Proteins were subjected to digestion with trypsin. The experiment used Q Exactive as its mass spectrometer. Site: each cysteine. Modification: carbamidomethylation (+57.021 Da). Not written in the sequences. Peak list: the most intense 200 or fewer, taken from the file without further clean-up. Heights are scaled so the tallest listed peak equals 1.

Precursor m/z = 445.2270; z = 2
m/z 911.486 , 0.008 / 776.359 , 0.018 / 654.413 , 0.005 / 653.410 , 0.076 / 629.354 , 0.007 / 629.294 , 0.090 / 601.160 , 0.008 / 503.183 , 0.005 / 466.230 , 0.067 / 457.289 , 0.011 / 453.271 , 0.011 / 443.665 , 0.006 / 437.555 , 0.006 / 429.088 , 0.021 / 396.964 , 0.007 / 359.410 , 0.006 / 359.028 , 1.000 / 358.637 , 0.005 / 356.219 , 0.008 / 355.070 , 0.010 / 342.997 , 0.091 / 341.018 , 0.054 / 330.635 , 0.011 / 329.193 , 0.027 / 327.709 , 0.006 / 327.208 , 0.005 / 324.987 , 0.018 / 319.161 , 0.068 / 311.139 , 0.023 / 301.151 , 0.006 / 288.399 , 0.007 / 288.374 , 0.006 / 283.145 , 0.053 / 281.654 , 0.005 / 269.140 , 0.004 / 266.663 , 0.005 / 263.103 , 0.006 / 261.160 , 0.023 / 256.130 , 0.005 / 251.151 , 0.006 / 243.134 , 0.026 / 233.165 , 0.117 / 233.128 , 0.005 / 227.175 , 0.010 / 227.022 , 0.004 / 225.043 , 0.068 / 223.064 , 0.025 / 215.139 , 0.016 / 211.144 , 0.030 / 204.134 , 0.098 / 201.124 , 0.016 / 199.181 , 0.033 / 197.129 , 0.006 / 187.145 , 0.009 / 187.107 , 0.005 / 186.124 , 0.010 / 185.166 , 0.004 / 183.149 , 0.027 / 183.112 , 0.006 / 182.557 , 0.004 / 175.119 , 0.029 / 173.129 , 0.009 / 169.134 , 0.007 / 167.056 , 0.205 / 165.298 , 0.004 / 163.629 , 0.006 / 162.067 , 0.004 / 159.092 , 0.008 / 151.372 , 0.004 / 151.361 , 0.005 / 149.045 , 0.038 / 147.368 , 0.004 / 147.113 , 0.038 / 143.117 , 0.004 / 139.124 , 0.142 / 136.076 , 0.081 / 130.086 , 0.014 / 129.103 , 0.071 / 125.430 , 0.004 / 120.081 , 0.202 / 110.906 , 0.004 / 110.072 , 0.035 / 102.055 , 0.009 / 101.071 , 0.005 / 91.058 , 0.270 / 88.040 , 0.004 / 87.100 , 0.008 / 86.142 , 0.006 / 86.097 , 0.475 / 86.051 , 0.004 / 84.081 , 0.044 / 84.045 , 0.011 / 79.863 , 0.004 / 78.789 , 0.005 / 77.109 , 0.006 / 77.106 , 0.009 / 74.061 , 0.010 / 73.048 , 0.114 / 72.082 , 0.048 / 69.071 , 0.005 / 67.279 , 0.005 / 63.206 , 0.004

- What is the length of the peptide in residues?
  The peptide is 7 residues long.

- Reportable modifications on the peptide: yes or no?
  No, there is none to report.

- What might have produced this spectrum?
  {"LFYFDGK": "99%"}

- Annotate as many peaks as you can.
  84.08: Imm-K-NH3, 86.10: Imm-L/I, 87.10: Imm-L/I 13C, 88.04: Imm-D, 120.08: Imm-F, 129.10: y1-H2O, 130.09: y1-NH3, 136.08: Imm-Y, 147.11: y1, 186.12: y2-H2O, 187.11: y2-NH3, 204.13: y2, 233.17: a2, 261.16: b2, 301.15: y3-H2O, 319.16: y3, 466.23: y4, 629.29: y5, 776.36: y6

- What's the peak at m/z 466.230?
  At m/z 466.230: y4, corresponding to the last 4 residues (FDGK), charge 1+.

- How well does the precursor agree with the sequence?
  m/z (calc) = 445.2264; error = +1.5 ppm.